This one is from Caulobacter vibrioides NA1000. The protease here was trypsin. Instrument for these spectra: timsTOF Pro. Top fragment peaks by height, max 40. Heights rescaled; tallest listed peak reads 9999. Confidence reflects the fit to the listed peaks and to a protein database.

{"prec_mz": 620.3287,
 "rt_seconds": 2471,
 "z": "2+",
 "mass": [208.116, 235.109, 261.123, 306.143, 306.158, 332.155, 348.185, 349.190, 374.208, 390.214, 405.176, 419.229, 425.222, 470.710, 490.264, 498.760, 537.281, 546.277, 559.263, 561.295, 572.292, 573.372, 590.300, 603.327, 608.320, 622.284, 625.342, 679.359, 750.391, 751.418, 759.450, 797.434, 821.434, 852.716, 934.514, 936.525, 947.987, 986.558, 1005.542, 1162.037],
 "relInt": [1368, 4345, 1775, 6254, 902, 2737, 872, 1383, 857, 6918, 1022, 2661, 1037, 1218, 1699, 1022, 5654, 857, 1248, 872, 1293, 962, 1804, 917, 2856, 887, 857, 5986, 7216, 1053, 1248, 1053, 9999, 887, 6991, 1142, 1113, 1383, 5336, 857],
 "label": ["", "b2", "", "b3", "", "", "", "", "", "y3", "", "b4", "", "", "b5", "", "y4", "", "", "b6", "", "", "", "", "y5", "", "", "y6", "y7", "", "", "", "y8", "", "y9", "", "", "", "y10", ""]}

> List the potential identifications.
AYALAAAAFWGK - 0.99

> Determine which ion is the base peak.
What appears at m/z 821.434 is y8, namely the last 8 residues (AAAAFWGK), charge 1+.

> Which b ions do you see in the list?
b2, b3, b4, b5 and b6.

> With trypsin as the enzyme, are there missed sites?
No site was missed.

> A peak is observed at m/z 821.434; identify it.
m/z 821.434 represents y8, namely the last 8 residues (AAAAFWGK), charge 1+.